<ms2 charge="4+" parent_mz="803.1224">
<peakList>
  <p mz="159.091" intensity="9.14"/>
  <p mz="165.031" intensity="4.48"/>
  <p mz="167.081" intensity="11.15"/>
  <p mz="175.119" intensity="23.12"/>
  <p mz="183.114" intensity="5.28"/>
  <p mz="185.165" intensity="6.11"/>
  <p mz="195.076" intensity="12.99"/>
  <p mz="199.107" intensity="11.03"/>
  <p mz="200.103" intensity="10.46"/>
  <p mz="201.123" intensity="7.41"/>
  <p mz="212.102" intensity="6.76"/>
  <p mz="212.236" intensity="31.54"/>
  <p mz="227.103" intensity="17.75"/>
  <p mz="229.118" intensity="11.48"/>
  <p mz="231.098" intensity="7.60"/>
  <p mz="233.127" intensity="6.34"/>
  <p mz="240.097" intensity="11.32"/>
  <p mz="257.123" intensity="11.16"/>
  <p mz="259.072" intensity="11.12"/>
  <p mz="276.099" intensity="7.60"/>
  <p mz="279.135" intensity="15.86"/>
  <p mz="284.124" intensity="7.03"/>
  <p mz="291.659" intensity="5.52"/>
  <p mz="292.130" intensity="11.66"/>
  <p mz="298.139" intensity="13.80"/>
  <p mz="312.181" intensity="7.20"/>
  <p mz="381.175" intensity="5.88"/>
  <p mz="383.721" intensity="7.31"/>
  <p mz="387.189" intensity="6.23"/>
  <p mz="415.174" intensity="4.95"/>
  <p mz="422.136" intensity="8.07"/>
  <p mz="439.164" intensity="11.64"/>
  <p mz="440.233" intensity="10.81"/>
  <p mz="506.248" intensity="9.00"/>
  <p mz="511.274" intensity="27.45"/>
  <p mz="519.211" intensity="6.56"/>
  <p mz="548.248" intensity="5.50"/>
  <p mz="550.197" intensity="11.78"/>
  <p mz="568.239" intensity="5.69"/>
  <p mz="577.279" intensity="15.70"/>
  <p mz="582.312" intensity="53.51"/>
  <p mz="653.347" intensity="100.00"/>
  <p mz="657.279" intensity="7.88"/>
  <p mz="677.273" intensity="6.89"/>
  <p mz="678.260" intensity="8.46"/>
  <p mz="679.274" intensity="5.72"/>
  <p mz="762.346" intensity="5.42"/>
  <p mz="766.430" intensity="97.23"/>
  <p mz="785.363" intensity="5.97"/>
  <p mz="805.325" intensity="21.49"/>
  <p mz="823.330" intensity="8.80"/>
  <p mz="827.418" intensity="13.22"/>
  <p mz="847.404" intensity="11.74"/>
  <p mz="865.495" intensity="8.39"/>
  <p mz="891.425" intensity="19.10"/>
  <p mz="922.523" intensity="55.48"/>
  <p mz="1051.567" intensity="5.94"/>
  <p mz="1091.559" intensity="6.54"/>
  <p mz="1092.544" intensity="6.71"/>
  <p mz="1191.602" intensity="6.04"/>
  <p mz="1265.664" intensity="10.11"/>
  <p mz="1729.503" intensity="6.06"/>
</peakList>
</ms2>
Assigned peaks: {"y6+": 653.347, "y7+": 766.430, "y9+": 922.523, "y5+": 582.312, "y4+": 511.274, "y1+": 175.119, "b6-H2O+": 805.325, "internal PE": 227.103, "b4-NH3+": 550.197, "internal YQ": 292.130, "b3+": 439.164, "internal QQ": 257.123, "b2-NH3+": 259.072, "internal PE-CO": 199.107, "y3+": 440.233, "internal AQ": 200.103, "y13+": 1265.664, "imm(W)": 159.091, "b6+": 823.330, "b5-NH3+": 678.260, "y8+": 865.495, "b3-NH3+": 422.136, "b2+": 276.099, "y7++": 383.721, "y2+": 312.181, "b5-H2O+": 677.273, "b2-CH4SO+": 212.102, "internal PEEY": 519.211, "y12-NH3+": 1191.602, "y5++": 291.659, "internal YQQQ": 548.248}
Hits:
1. QM[Oxidation]YQQQPEEYKDWSSGSAQGVIAAAQHR (prob. 90%)
PTMs: oxidation on M2
Monoisotopic mass: 3208.4632 Da
Precursor error: -0.8 ppm
Explained intensity: 67%
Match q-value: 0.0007
Taxon: Homo sapiens
Precursor neutral mass: 3208.460 Da
Order not shown by the fragments: Q1-M2, P7-S15, G16-Q19

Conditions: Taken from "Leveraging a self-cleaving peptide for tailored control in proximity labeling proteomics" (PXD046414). Source organism: Homo sapiens. Conditions of this sample: material: cells; extract: streptavidin pull-down of biotinylated proteins. Peptides were generated by digestion with trypsin. Data were collected on Q Exactive HF. Fragment m/z values are singly charged equivalents where a charge could be assigned, and as recorded otherwise.